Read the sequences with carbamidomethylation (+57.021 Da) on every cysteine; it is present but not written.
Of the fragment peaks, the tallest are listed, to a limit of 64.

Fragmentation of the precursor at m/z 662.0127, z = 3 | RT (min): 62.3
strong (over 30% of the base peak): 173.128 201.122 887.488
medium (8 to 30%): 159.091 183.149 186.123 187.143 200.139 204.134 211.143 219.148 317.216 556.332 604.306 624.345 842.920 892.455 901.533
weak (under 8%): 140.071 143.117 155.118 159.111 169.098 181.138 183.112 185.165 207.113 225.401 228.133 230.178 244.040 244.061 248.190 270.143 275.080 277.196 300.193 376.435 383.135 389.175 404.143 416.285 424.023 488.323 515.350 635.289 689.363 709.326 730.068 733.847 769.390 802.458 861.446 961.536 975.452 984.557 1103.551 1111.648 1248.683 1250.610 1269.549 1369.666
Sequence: TVVFSTVFKDDDDVVIGK
Chance of being right: 99%
Could also be: none
Modified residues: none; Formula: C90H142N20O30; Calculated monoisotopic mass: 1983.0201 Da; Taxon: Homo sapiens; Observed mass: 1983.016 Da; Residues the ladder does not order: T1-V2, S5-V7, G17-K18
Annotation:
  159.111 y3++
  173.128 a2
  183.112 b2-H2O
  186.123 y2-H2O
  201.122 b2
  204.134 y2
  300.193 b3
  317.216 y3
  416.285 y4
  515.350 y5
  769.390 y14++
  842.920 y15++
  892.455 y16++
  975.452 y9
  1103.551 y10
  1250.610 y11

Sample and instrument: Sample source (organism): Homo sapiens. Sample conditions: strain: HCA2-hTert; material: primary fibroblasts; genotype: wild type; treatment: heavy SILAC labeling (13C6 Arg, 13C6 Lys); time: 4 days of labeling; medium: SILAC MEM with 15% dialyzed FBS; setting: confluent quiescent culture; fraction: 8. Which fragmentation method? HCD.